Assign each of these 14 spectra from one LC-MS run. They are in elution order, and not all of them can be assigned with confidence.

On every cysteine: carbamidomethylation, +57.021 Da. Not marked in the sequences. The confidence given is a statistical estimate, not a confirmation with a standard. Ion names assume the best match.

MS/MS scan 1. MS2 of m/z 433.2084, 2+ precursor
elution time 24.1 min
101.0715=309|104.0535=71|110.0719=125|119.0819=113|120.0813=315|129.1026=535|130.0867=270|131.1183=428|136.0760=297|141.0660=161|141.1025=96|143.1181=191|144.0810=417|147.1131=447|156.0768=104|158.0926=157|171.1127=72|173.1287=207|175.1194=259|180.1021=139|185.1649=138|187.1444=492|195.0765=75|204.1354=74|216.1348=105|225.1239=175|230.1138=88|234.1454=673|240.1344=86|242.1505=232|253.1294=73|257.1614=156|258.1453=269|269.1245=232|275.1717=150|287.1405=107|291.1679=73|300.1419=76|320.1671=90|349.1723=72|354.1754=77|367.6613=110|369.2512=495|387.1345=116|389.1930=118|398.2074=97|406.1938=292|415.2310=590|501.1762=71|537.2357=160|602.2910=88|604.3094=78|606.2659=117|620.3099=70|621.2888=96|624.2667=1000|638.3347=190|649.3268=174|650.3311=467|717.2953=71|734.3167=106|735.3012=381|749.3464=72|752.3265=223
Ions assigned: 624.2667: y6, 234.1454: y2, 129.1026: y1-H2O, 147.1131: y1, 735.3012: y7-NH3, 101.0715: Imm-Q, 406.1938: y4, 130.0867: y1-NH3, 242.1505: b2, 269.1245: y5++, 752.3265: y7, 225.1239: b2-NH3, 537.2357: y5, 367.6613: y7-H2O++, 734.3167: y7-H2O, 216.1348: y2-H2O, 349.1723: y3, 104.0535: Imm-M
Call: IQSMGDSK 99%

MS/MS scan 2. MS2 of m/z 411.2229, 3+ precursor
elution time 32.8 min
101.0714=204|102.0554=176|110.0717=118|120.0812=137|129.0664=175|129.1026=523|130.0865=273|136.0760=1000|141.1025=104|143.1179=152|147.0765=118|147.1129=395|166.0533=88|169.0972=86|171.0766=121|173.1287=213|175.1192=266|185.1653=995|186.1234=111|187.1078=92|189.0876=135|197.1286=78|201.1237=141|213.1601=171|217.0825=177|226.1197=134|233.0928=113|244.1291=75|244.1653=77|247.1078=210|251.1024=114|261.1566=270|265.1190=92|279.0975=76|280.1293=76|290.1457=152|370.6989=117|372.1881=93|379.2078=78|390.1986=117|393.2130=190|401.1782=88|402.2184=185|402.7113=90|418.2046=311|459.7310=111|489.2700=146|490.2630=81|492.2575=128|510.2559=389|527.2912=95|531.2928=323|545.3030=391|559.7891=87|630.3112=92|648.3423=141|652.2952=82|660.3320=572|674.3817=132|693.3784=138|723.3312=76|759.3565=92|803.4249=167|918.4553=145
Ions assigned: no ion series assigned
Call: no reliable match

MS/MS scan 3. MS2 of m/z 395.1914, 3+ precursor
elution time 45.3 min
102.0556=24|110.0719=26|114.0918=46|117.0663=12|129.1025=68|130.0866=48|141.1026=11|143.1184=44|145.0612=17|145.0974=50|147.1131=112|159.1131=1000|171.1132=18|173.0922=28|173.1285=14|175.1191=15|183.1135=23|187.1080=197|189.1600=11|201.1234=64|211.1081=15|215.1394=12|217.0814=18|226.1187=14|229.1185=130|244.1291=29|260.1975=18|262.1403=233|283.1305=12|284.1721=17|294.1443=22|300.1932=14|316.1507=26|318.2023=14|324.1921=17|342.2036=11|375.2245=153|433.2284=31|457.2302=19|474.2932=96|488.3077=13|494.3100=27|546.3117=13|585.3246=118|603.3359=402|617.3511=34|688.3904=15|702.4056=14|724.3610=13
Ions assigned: 147.1131: y1, 129.1025: y1-H2O, 201.1234: b2, 130.0866: y1-NH3, 494.3100: y4, 110.0719: Imm-H, 183.1135: b2-H2O, 284.1721: y2, 173.1285: a2, 724.3610: y6
Call: LSGSDDDPLHK 90%

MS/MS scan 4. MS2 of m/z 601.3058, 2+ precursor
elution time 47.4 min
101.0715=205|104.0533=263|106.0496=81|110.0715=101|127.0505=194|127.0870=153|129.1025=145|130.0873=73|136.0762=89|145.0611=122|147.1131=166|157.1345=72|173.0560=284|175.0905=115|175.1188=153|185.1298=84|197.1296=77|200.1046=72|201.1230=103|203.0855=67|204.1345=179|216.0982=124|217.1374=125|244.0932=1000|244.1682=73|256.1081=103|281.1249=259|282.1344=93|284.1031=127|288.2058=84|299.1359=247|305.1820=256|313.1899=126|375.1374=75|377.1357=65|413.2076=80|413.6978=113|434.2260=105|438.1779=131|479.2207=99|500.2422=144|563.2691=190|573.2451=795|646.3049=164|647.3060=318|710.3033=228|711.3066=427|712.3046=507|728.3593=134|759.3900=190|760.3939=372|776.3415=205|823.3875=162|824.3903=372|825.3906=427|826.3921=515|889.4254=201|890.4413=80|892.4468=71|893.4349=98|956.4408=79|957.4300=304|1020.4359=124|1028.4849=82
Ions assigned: 647.3060: y5, 101.0715: Imm-Q, 776.3415: y6, 889.4254: y7, 175.1188: y1, 500.2422: y8-H2O++, 313.1899: b3, 185.1298: b2, 157.1345: a2
Call: IAQIEDEEVR 70%; else something else 30%

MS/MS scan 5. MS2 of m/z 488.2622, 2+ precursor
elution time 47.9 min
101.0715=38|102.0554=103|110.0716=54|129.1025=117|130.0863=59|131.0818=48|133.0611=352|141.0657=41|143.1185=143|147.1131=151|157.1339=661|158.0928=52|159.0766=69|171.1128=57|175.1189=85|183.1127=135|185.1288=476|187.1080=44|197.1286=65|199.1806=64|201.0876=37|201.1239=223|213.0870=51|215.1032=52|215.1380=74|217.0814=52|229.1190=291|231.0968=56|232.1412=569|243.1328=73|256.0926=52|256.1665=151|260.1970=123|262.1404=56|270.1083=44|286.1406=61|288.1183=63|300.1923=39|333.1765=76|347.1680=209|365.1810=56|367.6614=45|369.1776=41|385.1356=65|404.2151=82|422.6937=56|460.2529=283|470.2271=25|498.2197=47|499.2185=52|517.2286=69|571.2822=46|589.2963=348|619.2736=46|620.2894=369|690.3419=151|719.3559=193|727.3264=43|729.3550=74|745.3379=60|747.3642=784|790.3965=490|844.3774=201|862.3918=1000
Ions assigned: no ion series assigned
Call: no confident match

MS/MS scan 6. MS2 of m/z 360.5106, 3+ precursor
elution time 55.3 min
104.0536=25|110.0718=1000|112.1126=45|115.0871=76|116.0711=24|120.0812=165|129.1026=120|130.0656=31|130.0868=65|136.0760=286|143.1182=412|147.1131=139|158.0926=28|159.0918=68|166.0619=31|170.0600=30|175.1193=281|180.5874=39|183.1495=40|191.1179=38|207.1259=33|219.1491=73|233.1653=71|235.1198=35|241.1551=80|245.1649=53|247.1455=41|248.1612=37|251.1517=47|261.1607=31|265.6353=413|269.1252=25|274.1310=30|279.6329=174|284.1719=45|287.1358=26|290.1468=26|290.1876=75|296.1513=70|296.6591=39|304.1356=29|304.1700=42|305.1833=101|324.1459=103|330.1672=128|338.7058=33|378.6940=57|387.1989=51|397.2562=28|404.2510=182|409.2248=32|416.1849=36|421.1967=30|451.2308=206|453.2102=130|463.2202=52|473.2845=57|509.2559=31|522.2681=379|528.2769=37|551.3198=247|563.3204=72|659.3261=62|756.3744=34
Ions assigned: no ion series assigned
Call: no confident match

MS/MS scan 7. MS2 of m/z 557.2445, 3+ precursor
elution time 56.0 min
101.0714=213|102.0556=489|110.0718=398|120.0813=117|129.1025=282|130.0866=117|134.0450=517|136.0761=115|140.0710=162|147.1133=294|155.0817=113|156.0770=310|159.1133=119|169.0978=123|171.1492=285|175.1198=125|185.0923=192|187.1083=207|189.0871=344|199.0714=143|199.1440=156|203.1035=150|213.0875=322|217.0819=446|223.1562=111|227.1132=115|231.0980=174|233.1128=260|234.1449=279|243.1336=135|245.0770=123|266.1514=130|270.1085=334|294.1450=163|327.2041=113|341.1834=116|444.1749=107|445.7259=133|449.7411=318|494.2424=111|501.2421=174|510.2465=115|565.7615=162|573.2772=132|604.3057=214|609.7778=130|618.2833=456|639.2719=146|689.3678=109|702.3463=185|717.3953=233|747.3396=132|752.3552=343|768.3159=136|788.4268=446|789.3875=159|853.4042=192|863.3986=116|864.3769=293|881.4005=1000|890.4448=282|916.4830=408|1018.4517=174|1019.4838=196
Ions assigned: no ion series assigned
Call: unidentified

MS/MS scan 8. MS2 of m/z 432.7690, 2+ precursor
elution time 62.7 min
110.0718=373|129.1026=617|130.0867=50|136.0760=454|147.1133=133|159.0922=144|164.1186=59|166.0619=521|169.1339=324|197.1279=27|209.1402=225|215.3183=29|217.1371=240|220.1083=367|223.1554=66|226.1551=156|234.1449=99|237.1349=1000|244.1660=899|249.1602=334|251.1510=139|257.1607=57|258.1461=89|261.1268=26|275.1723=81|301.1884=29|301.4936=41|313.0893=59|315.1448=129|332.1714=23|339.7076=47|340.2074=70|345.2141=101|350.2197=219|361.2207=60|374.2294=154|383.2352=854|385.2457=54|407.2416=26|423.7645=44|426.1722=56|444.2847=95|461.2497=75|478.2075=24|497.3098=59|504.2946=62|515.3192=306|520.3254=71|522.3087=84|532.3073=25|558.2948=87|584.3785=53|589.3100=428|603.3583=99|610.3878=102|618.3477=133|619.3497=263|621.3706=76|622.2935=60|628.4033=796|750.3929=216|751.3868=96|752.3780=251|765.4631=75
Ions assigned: 237.1349: b2, 244.1660: y2, 383.2352: y7++, 628.4033: y6, 129.1026: y1-H2O, 110.0718: Imm-H, 249.1602: y5-H2O++, 515.3192: y5, 209.1402: a2, 350.2197: b3, 226.1551: y2-H2O, 374.2294: y7-H2O++, 251.1510: internal HL, 147.1133: y1, 610.3878: y6-H2O, 345.2141: y3, 603.3583: b6-H2O, 621.3706: b6, 765.4631: y7, 520.3254: b5, 223.1554: internal HL-CO, 497.3098: y5-H2O, 385.2457: internal LGLT, 130.0867: y1-NH3, 423.7645: precursor-H2O++, 407.2416: b4
Call: VHLGLTPK 98%

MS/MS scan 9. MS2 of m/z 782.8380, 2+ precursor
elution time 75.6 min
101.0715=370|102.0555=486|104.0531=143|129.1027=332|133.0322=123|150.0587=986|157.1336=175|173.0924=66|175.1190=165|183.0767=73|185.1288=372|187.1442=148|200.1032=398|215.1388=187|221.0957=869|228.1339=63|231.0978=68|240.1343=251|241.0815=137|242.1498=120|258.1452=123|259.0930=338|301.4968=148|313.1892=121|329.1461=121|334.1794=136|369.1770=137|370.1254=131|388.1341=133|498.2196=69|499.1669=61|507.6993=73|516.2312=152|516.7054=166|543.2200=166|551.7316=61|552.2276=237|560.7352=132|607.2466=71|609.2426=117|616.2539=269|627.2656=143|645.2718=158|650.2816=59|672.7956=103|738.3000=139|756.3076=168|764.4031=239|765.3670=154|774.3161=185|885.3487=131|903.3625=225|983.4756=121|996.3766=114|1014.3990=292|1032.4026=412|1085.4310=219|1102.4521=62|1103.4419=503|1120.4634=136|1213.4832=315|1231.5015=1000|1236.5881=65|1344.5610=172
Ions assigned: 102.0555: a1, 1032.4026: b8, 259.0930: b2, 129.1027: y1-H2O, 1014.3990: b8-H2O, 903.3625: b7, 774.3161: b6, 756.3076: b6-H2O, 516.7054: b8++, 645.2718: b5, 516.2312: b4, 627.2656: b5-H2O, 241.0815: b2-H2O, 388.1341: b3, 885.3487: b7-H2O, 370.1254: b3-H2O, 507.6993: b8-H2O++, 498.2196: b4-H2O, 231.0978: a2
Call: EEEKEEEEDRDK 45%; else something else 55%

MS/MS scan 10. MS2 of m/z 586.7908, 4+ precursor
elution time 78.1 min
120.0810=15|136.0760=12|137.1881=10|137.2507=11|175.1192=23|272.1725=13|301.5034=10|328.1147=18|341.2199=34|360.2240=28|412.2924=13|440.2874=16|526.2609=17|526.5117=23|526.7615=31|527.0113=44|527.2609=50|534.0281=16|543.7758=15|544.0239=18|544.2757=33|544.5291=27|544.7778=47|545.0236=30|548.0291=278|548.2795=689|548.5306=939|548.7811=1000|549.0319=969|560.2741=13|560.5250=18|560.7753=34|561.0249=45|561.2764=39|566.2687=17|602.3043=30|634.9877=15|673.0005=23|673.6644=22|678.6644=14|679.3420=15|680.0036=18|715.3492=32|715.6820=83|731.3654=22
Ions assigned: no ion series assigned
Call: no confident match

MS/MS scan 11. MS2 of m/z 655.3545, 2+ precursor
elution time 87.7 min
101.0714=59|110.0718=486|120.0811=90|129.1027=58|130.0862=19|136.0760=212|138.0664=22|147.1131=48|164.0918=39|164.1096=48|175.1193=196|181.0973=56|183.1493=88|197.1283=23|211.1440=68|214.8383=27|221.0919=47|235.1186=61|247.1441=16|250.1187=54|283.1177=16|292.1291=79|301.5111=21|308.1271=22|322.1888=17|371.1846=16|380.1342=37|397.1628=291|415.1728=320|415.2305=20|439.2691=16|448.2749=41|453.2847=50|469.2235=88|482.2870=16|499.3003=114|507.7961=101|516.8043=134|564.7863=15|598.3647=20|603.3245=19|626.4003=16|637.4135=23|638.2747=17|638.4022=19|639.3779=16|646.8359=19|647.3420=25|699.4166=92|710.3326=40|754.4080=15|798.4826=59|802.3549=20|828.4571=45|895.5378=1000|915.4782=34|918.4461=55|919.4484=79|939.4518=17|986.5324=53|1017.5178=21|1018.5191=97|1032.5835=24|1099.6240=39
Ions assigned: 895.5378: y9, 110.0718: Imm-H, 415.1728: b3, 397.1628: b3-H2O, 136.0760: Imm-Y, 175.1193: y1, 516.8043: y10++, 499.3003: y5, 507.7961: y10-H2O++, 699.4166: y7, 235.1186: internal HP, 798.4826: y8, 250.1187: a2, 448.2749: y9++, 647.3420: precursor-NH3++ isotope, 1032.5835: y10, 197.1283: internal PV, 598.3647: y6, 646.8359: precursor-NH3++, 439.2691: y9-H2O++
Call: NYHPVTVPGLGR 95%

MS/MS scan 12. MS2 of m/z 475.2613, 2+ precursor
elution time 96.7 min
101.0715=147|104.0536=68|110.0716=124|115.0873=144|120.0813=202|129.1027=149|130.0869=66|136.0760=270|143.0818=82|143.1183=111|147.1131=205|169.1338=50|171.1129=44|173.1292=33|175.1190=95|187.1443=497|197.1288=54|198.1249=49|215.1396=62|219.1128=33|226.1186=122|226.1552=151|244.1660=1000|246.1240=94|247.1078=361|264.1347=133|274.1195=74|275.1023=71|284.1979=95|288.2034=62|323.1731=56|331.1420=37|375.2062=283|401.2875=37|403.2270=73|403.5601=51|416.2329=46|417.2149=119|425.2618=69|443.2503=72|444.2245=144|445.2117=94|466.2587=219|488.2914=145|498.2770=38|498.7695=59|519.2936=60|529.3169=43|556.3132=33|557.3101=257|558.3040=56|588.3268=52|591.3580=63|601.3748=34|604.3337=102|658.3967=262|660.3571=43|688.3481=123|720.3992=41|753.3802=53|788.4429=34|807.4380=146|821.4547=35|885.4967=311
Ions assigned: 244.1660: y2, 375.2062: y3, 136.0760: Imm-Y, 658.3967: y6, 557.3101: b5-H2O, 466.2587: precursor-H2O++, 147.1131: y1, 226.1552: y2-H2O, 129.1027: y1-H2O, 101.0715: a1, 488.2914: y4, 444.2245: b4-H2O, 264.1347: a2, 688.3481: b6-H2O, 143.1183: internal GL-CO, 284.1979: internal GLI, 445.2117: b4-NH3, 274.1195: b2-H2O, 275.1023: b2-NH3, 104.0536: Imm-M, 130.0869: y1-NH3, 171.1129: internal GL, 331.1420: b3-H2O, 821.4547: y7, 601.3748: y5
Call: QYGLIMPK 99%
Probably mixed in: TIPPQPSLYHIR, charge 3, m/z 474.60; its peaks: 175.1190: y1, 215.1396: b2, 288.2034: y2, 425.2618: y3, 588.3268: y4, 788.4429: y6, 885.4967: y7

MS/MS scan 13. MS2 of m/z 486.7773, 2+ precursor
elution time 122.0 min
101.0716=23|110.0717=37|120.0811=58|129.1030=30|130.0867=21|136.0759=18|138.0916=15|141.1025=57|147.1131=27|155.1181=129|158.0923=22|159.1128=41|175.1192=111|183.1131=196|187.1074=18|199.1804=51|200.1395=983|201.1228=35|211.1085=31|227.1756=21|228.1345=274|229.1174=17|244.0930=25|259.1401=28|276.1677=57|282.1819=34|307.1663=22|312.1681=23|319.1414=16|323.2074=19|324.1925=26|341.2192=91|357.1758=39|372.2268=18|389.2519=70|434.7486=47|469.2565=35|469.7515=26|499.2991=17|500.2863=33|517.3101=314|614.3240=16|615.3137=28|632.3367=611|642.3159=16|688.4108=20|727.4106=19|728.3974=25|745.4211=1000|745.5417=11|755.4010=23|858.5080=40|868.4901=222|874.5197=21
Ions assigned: 745.4211: y6, 200.1395: a2, 632.3367: y5, 517.3101: y4, 228.1345: b2, 175.1192: y1, 341.2192: b3, 389.2519: y3, 276.1677: y2, 199.1804: internal LL-CO, 858.5080: y7, 357.1758: internal LDQ, 201.1228: internal LD-CO, 500.2863: y4-NH3, 211.1085: b2-NH3, 615.3137: y5-NH3, 259.1401: y2-NH3, 324.1925: b3-NH3, 244.0930: internal DQ, 728.3974: y6-NH3, 101.0716: Imm-Q, 158.0923: y1-NH3, 227.1756: internal LL, 727.4106: y6-H2O, 323.2074: b3-H2O, 372.2268: y3-NH3, 499.2991: y4-H2O, 229.1174: internal LD, 614.3240: y5-H2O
Call: NLLDQLTR 99%

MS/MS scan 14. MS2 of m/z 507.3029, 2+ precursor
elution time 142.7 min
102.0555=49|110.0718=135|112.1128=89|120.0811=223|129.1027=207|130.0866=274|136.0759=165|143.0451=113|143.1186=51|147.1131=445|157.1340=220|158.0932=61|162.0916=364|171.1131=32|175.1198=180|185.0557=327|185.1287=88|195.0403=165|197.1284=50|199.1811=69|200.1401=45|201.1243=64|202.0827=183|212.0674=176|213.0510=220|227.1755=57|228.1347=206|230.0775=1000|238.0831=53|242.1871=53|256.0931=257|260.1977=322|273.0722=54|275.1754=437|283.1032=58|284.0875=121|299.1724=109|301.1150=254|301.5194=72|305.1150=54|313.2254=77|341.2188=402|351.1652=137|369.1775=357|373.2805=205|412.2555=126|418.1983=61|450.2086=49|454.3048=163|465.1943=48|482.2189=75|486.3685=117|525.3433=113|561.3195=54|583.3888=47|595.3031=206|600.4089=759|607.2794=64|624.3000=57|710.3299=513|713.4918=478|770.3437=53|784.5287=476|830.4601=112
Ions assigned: 230.0775: b2, 600.4089: y5, 713.4918: y6, 784.5287: y7, 147.1131: y1, 341.2188: internal LNL, 260.1977: y2, 130.0866: y1-NH3, 301.1150: b3, 213.0510: b2-NH3, 157.1340: internal AL-CO, 129.1027: y1-H2O, 228.1347: internal LN, 373.2805: y3, 202.0827: a2, 212.0674: b2-H2O, 454.3048: internal LNLL, 412.2555: internal ALNL, 284.0875: b3-NH3, 486.3685: y4, 299.1724: internal NAL, 185.1287: internal AL, 199.1811: internal LL-CO, 283.1032: b3-H2O, 227.1755: internal LL, 624.3000: b6-NH3, 242.1871: y2-H2O, 583.3888: y5-NH3, 200.1401: internal LN-CO
Call: DNALNLLIK 99%

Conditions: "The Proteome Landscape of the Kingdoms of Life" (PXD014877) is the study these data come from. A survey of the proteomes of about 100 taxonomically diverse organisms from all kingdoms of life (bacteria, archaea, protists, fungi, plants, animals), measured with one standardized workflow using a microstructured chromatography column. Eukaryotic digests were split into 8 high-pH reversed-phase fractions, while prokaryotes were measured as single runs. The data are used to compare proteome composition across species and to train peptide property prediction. Digest: trypsin. Fragmentation: HCD; instrument: Q Exactive.